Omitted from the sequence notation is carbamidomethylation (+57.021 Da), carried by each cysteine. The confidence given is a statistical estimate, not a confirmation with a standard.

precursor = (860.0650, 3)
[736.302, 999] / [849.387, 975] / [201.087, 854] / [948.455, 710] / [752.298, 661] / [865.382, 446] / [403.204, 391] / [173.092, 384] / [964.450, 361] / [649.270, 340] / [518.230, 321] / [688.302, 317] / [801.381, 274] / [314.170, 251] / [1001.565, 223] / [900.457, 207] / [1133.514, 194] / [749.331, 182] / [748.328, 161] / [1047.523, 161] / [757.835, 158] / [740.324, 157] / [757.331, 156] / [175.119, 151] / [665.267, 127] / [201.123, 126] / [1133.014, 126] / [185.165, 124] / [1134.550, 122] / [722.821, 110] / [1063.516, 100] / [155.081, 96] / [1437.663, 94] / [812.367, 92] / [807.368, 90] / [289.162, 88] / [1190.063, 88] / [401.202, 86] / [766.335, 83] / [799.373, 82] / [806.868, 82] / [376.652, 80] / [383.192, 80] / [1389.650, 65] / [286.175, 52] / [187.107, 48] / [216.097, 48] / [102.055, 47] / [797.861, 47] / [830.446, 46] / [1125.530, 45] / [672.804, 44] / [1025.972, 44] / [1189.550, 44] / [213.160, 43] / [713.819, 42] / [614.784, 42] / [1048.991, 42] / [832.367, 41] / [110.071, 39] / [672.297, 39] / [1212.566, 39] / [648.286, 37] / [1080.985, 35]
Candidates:
  AELSQM(ox)QSHISDTSVVLSMDNNR - 99%
PTMs: oxidation on M6
Formula: C103H172N32O41S2
Monoisotopic mass: 2577.1799 Da
Share of listed intensity explained: 69%
Bonds covered: 16 of 22
Species: Homo sapiens
Stretches of unproven order: A1-E2, Q5-I10
Marked peaks:
[736.302, 999] (y6) / [849.387, 975] (y7) / [201.087, 854] (b2) / [948.455, 710] (y8) / [752.298, 661] (?) / [865.382, 446] (?) / [403.204, 391] (y3) / [173.092, 384] (a2) / [964.450, 361] (b9-CH4SO) / [649.270, 340] (y5) / [518.230, 321] (y4) / [688.302, 317] (?) / [801.381, 274] (?) / [314.170, 251] (b3) / [1001.565, 223] (?) / [900.457, 207] (?) / [1133.514, 194] (y20++ M+1) / [749.331, 182] (?) / [748.328, 161] (?) / [1047.523, 161] (y9) / [757.835, 158] (b14-H2O++ M+1) / [740.324, 157] (?) / [757.331, 156] (b14-H2O++) / [175.119, 151] (y1) / [665.267, 127] (?) / [201.123, 126] (internal LS) / [1133.014, 126] (y20++) / [185.165, 124] (internal VL-CO) / [1134.550, 122] (y10) / [722.821, 110] (b13++) / [1063.516, 100] (?) / [155.081, 96] (?) / [1437.663, 94] (y13) / [812.367, 92] (?) / [807.368, 90] (b15-H2O++ M+1) / [289.162, 88] (y2) / [1190.063, 88] (?) / [401.202, 86] (b4) / [766.335, 83] (b14++) / [799.373, 82] (?) / [806.868, 82] (b15-H2O++) / [376.652, 80] (?) / [383.192, 80] (b4-H2O) / [1389.650, 65] (?) / [286.175, 52] (a3) / [187.107, 48] (internal SV) / [216.097, 48] (internal SQ) / [102.055, 47] (immonium E) / [797.861, 47] (?) / [830.446, 46] (?) / [1125.530, 45] (?) / [672.804, 44] (b12++ M+1) / [1025.972, 44] (?) / [1189.550, 44] (y21++) / [213.160, 43] (internal VL) / [713.819, 42] (b13-H2O++) / [614.784, 42] (b11++) / [1048.991, 42] (?) / [832.367, 41] (y7-NH3) / [110.071, 39] (immonium H) / [672.297, 39] (b12++) / [1212.566, 39] (?) / [648.286, 37] (?) / [1080.985, 35] (y19-NH3++)

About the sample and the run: Organism(s): Homo sapiens. Conditions of this sample: material: saliva; clinical group: healthy; fraction: 8. Fragment ions were generated by HCD.